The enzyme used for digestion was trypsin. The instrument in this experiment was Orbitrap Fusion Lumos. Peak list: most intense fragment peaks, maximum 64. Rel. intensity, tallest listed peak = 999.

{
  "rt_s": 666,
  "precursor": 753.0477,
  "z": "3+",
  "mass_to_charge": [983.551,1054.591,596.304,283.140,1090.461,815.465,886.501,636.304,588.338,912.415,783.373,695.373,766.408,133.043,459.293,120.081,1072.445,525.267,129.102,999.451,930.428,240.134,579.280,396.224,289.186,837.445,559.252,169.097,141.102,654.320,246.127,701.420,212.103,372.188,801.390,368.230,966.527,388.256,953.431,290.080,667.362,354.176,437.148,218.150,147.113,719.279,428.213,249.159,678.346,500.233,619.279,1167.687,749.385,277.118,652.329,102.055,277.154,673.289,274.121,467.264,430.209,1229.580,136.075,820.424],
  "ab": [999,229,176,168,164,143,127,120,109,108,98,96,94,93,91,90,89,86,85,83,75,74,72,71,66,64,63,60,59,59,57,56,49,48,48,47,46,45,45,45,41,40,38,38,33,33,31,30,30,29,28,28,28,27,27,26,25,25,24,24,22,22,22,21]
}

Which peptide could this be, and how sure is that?
EKNPNAFEC[+57.0215]IAPANIEAVAAK
Conf.: 0.99
Other contenders: none

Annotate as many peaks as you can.
a1 102.055 | imm(F) 120.081 | y1-H2O 129.102 | imm(C(cam)) 133.043 | int(AP-CO) 141.102 | y1 147.113 | int(AP) 169.097 | int(NP) 212.103 | y2 218.150 | b2-H2O 240.134 | int(C[+57.0215]I-CO) 246.127 | int(C[+57.0215]I) 274.121 | int(FE) 277.118 | b5-H2O^2+ 283.140 | y3 289.186 | int(EC[+57.0215]) 290.080 | b3-H2O 354.176 | b3 372.188 | y4 388.256 | int(PANI) 396.224 | int(ANIE) 428.213 | int(PNAF) 430.209 | int(FEC[+57.0215]) 437.148 | y5 459.293 | int(PANIE) 525.267 | int(PNAFE) 559.252 | y6 588.338 | int(PANIEA) 596.304 | b6-H2O 636.304 | b6 654.320 | y7 701.420 | int(PNAFEC[+57.0215]) 719.279 | b7-H2O 783.373 | b7 801.390 | y8 815.465 | y9 886.501 | b8-H2O 912.415 | b8 930.428 | y10-NH3 966.527 | y10 983.551 | y11 1054.591 | b9-H2O 1072.445 | b9 1090.461